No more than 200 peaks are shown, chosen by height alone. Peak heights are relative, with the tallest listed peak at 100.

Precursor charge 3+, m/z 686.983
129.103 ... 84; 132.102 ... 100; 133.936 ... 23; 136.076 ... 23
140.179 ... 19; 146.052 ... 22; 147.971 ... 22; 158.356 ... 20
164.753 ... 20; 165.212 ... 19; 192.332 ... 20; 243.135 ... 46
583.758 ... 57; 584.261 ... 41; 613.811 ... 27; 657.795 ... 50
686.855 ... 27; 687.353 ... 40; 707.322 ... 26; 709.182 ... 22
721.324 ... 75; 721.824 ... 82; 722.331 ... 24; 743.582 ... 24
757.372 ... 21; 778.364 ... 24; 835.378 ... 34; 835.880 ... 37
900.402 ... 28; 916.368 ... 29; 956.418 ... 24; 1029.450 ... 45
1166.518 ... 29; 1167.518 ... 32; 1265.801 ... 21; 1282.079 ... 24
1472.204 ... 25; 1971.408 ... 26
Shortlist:
* DEEQREELHFQLDEEL (confidence 0.90)
Modifications: none | Molecular formula: C87H131N23O35 | Calculated mass: 2057.9178 Da | Intensity explained: 48% | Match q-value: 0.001 | Protein match: La-related protein 1-like (LOC113508673, A0A7E5X2W4) | Neutral mass: 2057.927 Da
Annotation:
* 132.10 = y1
* 243.14 = y2-H2O
* 583.76 = b9++
* 584.26 = b9++ isotope
* 721.32 = b11++
* 721.82 = b11++ isotope
* 722.33 = b11++ 2nd isotope
* 835.38 = b13++
* 835.88 = b13++ isotope
* 916.37 = b7
* 1029.45 = b8
* 1166.52 = b9
* 1167.52 = b9 isotope

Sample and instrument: Derived from Trichoplusia ni. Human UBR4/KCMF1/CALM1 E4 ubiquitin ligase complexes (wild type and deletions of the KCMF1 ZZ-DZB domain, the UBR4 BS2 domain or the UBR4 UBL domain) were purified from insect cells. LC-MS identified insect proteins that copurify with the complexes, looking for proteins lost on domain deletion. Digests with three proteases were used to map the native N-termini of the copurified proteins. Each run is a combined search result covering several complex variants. Experimental condition: strain: High Five cells; material: purified recombinant human UBR4/KCMF1/CALM1 complex with copurified insect proteins; extract: HisTrap affinity and size-exclusion purification. The proteins were cleaved with Asp-N. Instrument: Orbitrap Exploris 480; fragmentation: HCD.